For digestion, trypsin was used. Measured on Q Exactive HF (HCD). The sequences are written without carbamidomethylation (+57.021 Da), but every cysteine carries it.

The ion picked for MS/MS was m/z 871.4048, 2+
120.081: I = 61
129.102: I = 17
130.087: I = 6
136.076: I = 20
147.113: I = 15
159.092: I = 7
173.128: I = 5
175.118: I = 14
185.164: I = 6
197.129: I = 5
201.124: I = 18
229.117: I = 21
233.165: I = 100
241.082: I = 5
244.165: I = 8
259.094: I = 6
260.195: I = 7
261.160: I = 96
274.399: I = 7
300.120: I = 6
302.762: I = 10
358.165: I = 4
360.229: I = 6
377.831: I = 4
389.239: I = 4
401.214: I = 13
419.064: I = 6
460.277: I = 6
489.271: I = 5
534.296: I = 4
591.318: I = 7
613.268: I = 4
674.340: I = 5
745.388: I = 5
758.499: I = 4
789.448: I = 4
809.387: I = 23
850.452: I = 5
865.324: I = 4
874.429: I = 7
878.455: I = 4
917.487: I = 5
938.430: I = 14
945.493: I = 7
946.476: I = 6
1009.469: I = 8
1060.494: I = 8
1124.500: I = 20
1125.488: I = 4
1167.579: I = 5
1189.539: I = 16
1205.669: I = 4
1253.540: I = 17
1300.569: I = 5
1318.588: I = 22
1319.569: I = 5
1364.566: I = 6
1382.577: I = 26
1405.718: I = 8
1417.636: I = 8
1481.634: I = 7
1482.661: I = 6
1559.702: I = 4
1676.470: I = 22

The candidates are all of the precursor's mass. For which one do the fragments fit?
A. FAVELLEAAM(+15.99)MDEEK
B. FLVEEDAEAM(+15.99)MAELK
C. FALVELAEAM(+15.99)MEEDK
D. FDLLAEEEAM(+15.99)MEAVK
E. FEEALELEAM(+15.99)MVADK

Option B. b and y ions matched to peaks: 1 for A, 14 for B, 1 for C, 3 for D and 1 for E.

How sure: 95%
Fragment matches: 147.113 y1; 260.195 y2; 389.239 y3; 460.277 y4; 591.318 y5; 809.387 y7; 938.430 y8; 1009.469 y9; 1124.500 y10; 1253.540 y11; 1382.577 y12; 261.160 b2; 360.229 b3; 489.271 b4; 129.102 y1-H2O; 130.087 y1-NH3; 745.388 y7-CH4SO; 874.429 y8-CH4SO; 1060.494 y10-CH4SO; 1189.539 y11-CH4SO; 1318.588 y12-CH4SO; 1364.566 y12-H2O; 233.165 a2; 201.124 int VE-CO; 229.117 int VE; 241.082 int EE-H2O; 259.094 int EE; 120.081 imm. F